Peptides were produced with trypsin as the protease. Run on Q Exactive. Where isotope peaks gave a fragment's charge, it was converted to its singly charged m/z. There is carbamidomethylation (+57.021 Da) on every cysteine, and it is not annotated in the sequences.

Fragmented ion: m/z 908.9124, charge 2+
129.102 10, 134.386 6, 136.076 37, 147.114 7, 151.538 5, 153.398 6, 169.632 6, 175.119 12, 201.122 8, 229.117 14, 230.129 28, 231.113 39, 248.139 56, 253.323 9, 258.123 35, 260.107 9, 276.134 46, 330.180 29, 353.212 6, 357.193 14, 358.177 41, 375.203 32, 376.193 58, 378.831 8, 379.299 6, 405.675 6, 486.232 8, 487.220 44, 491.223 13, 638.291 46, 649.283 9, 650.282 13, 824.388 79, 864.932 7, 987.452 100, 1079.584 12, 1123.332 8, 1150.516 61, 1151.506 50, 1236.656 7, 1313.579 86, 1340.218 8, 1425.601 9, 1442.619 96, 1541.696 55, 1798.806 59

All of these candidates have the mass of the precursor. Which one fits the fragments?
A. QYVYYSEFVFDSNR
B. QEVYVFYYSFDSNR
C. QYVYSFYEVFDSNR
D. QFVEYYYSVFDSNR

D, i.e. QFVEYYYSVFDSNR. Series b and y, matched ions: 4 for A, 4 for B, 4 for C and 12 for D.

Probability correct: 99%
Peak identities: [(136.076, "imm Y"), (175.119, "y1"), (201.122, "int VE-CO"), (229.117, "int VE"), (248.139, "a2"), (258.123, "b2-H2O"), (276.134, "b2"), (357.193, "b3-H2O"), (358.177, "b3-NH3"), (375.203, "b3"), (376.193, "y3"), (486.232, "b4-H2O"), (487.220, "b4-NH3"), (491.223, "y4"), (638.291, "y5"), (650.282, "b5-NH3"), (824.388, "y7"), (987.452, "y8"), (1150.516, "y9"), (1313.579, "y10"), (1425.601, "y11-NH3"), (1442.619, "y11"), (1541.696, "y12")]